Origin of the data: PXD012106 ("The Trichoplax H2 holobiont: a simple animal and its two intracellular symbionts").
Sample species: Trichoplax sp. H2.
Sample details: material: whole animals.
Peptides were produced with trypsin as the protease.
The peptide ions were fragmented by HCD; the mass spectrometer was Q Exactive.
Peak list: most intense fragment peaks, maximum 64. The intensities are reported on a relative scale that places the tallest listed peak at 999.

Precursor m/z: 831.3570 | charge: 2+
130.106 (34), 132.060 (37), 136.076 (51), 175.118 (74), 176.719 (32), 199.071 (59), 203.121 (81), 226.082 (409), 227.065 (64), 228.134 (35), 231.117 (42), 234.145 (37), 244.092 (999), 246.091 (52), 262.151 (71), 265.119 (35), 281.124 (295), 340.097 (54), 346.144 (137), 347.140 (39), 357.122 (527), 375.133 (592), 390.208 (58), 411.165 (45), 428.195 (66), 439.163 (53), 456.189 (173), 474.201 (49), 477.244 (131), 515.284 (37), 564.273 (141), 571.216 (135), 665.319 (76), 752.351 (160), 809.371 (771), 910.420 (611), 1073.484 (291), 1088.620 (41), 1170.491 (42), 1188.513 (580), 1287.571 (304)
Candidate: ENMVDYTGSTSSQSR (very strong)
Mods: none
Elemental formula: C65H104N20O29S
Theoretical neutral mass: 1660.6999 Da
Intensity explained: 89%
Backbone bonds with an ion: 13 of 14
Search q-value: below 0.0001
Fragment assignments:
- y1, 175.118
- y2, 262.151
- y3, 390.208
- y4, 477.244
- y5, 564.273
- y6, 665.319
- y7, 752.351
- y8, 809.371
- y9, 910.420
- y10, 1073.484
- y11, 1188.513
- y12, 1287.571
- b2, 244.092
- b3, 375.133
- b4, 474.201
- y11-H2O, 1170.491
- b2-H2O, 226.082
- b2-NH3, 227.065
- b3-H2O, 357.122
- b4-H2O, 456.189
- b5-H2O, 571.216
- a3, 347.140
- int(MV-CO), 203.121
- int(MV), 231.117
- int(NM), 246.091
- int(YT), 265.119
- int(MVD), 346.144
- Y immonium, 136.076